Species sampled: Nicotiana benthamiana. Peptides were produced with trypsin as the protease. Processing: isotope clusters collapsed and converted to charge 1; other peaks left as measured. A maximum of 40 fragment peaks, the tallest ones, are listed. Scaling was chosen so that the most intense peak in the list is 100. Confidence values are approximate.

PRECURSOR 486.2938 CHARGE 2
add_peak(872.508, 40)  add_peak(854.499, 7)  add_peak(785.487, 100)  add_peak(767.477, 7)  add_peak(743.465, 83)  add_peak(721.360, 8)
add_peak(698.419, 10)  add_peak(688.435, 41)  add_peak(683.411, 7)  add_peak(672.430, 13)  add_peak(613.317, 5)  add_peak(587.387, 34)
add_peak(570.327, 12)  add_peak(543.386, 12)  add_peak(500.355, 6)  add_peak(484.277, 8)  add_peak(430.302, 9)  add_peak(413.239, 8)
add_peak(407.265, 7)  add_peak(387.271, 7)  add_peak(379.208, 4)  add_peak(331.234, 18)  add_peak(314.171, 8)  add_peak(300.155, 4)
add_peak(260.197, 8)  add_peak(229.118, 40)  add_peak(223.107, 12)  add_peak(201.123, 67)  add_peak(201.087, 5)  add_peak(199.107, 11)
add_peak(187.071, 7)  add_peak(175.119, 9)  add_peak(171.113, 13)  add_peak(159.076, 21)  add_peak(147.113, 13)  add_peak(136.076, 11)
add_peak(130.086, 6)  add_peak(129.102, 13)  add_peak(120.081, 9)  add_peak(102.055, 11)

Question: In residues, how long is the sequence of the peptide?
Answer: Its length is 9 residues.

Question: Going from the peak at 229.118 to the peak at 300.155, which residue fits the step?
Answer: It works out to 71.037, which fits alanine (A) (residue mass 71.037).

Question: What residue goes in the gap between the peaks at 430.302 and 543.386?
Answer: The match is leucine or isoleucine (L/I): gap 113.084, residue mass 113.084.

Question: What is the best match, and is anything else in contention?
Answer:
  VEAELVALK (prob. 0.99)

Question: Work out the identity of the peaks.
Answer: 147.113 (y1+), 260.197 (y2+), 331.234 (y3+), 430.302 (y4+), 543.386 (y5+), 672.430 (y6+), 743.465 (y7+), 872.508 (y8+), 229.118 (b2+), 300.155 (b3+), 129.102 (y1-H2O+), 130.086 (y1-NH3+), 854.499 (y8-H2O+), 201.123 (a2+), 171.113 (int VA), 201.087 (int EA), 314.171 (int AEL), 413.239 (int AELV), 102.055 (immonium E)

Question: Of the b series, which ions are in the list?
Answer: b2 and b3.

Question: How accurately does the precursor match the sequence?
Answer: That is an error of +3.2 ppm, since the calculated m/z is 486.2922.

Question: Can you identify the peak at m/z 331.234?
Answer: m/z: 331.234 | Ion: y3+ | Description: the last 3 residues (ALK), charge 1+